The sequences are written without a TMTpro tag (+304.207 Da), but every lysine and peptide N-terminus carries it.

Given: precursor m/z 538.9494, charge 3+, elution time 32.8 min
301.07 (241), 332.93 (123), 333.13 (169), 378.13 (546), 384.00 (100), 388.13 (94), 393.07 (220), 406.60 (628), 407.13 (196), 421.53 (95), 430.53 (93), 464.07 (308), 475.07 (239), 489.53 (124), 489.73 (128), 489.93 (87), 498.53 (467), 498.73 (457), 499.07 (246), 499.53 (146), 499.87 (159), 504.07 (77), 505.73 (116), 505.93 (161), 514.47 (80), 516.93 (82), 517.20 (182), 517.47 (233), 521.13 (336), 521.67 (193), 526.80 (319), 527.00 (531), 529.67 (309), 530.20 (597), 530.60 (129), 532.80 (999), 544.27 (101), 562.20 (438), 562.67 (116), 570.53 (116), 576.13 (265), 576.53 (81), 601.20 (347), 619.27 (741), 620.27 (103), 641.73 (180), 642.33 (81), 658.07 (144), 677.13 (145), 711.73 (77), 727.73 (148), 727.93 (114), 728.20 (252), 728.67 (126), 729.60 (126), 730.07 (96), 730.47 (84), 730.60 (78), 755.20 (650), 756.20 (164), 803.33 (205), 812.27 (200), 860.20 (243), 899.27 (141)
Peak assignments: 333.13 [y_3], 378.13 [y_7 2+], 406.60 [y_8 2+], 430.53 [b_7 2+], 464.07 [y_4], 498.53 [y_10 2+], 527.00 [y_11 2+], 532.80 [parent-H2O 3+], 562.20 [b_3], 570.53 [y_12 2+], 576.13 [b_10 2+], 601.20 [y_5], 619.27 [b_4], 620.27 [b_4 isotope], 641.73 [b_11 2+], 658.07 [y_6], 677.13 [b_12 2+], 711.73 [b_13-H2O 2+], 755.20 [y_7], 756.20 [y_7 isotope], 803.33 [b_6], 812.27 [y_8], 899.27 [y_9]
Proposed peptide: GLSGPSGPGHMASR
P(correct): 0.99
Modified residues: only the fixed ones | Elemental formula: C61[13C]7H112N20[15N]2O21S | Calculated monoisotopic mass: 1613.8269 Da | Mass error: -0.3 ppm | Cleavages seen: 11 of 13 | From protein: Scaffold attachment factor B2 (SAFB2, Q14151) | Protein positions: 884-897 | Measured neutral mass: 1613.826 Da | Stretches of unproven order: G1-L2, S13-R14

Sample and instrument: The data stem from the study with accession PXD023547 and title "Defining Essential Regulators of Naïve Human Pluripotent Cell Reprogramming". Organism(s): Homo sapiens. Proteolysis was carried out with trypsin. Fragmentation was carried out by CID, with Orbitrap Fusion Lumos as the instrument. Fragment masses are of low resolution, good to about 0.5 m/z.